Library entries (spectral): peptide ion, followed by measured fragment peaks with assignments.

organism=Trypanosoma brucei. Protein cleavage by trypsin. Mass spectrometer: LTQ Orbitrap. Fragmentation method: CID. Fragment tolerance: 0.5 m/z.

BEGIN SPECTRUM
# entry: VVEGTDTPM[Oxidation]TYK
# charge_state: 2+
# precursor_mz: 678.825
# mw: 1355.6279
351.39/19
369.28/14
410.99/13
467.18/13
486.28/39 <b5+>
497.09/13
543.16/13
562.15/58
564.89/16
570.68/100
571.36/44
579.72/60 <y10++>
580.67/12
591.24/24
614.60/48
622.06/16
626.12/13
629.44/33 <y11++>
633.31/12
637.88/33
646.34/13
655.16/85 <y5+>
656.56/21
657.57/12
660.40/39
661.11/95
669.38/18
671.21/21
756.45/42 <y6+>
871.46/50 <y7+>
971.50/14
972.47/27 <y8+>
1029.42/50 <y9+>
1030.36/15 <y9+ M+1>
1042.54/12
1140.55/49
1158.48/56 <y10+>
1159.21/15
1159.82/26
1193.37/12
END SPECTRUM
Estimated confidence: high

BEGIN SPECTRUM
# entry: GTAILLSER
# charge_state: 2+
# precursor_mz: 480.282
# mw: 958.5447
212.12/5 <b3-H2O+>
304.22/23 <y2+>
315.04/11
343.33/17 <b4+>
366.20/6
373.08/10
374.56/5
385.90/9
389.18/5
391.20/100 <y3+>
401.24/18 <y7++>
416.40/6
428.21/8
433.90/8
438.29/9 <b5-H2O+>
439.23/9
449.50/31
450.58/13
452.43/6
456.23/66 <b5+>
457.12/6 <b5+ M+1>
458.31/15
459.71/6
461.67/17
462.35/41
463.20/12
465.21/6
471.47/57 <precursor-H2O++>
504.40/85 <y4+>
505.28/15 <y4+ M+1>
513.42/6
551.38/21 <b6-H2O+>
569.30/33 <b6+>
617.51/52 <y5+>
618.48/10 <y5+ M+1>
625.68/6
656.41/10 <b7+>
730.48/19 <y6+>
785.44/7 <b8+>
801.43/16 <y7+>
END SPECTRUM
Estimated confidence: high

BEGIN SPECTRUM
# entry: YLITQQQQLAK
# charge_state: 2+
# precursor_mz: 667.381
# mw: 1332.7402
249.20/17 <a2+>
277.12/22 <b2+>
331.29/5 <y3+>
345.37/6
390.05/9 <b3+>
442.08/6 <y4-NH3+>
459.46/9 <y4+>
472.76/11 <y8++>
491.29/8 <b4+>
529.40/47 <y9++>
533.60/5
534.26/5
552.95/7
565.35/6
587.27/13 <y5+>
610.22/9
619.37/7 <b5+>
623.20/5
625.13/6
627.60/6
635.95/23
636.83/8
644.59/19
645.53/10
649.14/15
649.92/10
657.83/17
698.45/7 <y6-NH3+>
715.47/16 <y6+>
843.55/18 <y7+>
844.50/6 <y7+ M+1>
875.41/5 <b7+>
944.44/100 <y8+>
945.50/33 <y8+ M+1>
1057.50/25 <y9+>
1058.64/7 <y9+ M+1>
1116.54/8 <b9+>
1186.54/11
1187.46/7
1188.44/8
END SPECTRUM
Estimated confidence: high

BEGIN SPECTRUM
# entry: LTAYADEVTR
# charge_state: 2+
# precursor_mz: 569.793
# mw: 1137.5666
215.15/11 <b2+>
268.15/30 <b3-H2O+>
276.34/11 <y2+>
361.27/12
421.15/14
437.96/12
455.20/26
455.99/18
462.87/28 <y8++>
473.46/12
478.99/21
502.21/12 <b5-H2O+>
504.28/20 <y4+>
512.81/20
521.27/23
526.02/16
527.69/12
533.78/12
534.83/13
539.01/11
541.74/13
547.53/22
548.24/15
551.64/82
552.46/40
554.64/18
560.87/52 <precursor-H2O++>
619.39/77 <y5+>
639.27/18
683.57/14
690.43/100 <y6+>
700.74/12
706.61/32
707.21/39
853.36/59 <y7+>
854.37/23 <y7+ M+1>
923.97/12
924.58/93 <y8+>
925.47/39 <y8+ M+1>
1035.30/16
END SPECTRUM
Estimated confidence: high

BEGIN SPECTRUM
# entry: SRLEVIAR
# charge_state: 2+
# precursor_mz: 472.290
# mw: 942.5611
158.10/10 <y1-NH3+>
175.16/45 <y1+>
227.21/28 <b2-NH3+>
244.17/15 <b2+>
340.18/26 <b3-NH3+>
358.07/34
359.23/24 <y3+>
370.73/13
381.12/11
386.41/14
397.06/12
399.80/11
413.27/16
420.54/16
425.69/15
431.81/14
433.88/11
437.49/13
440.41/14
449.77/35
451.59/36
454.23/66
455.16/69
456.29/11
457.47/42
458.31/100 <y4+>
459.33/14 <y4+ M+1>
460.69/15
463.20/54 <precursor-H2O++>
463.94/68
534.07/10
585.40/26 <b5+>
587.49/31 <y5+>
681.62/12
698.40/67 <b6+>
699.55/13 <b6+ M+1>
700.47/73 <y6+>
701.49/30 <y6+ M+1>
769.43/58 <b7+>
770.44/27 <b7+ M+1>
END SPECTRUM
Estimated confidence: high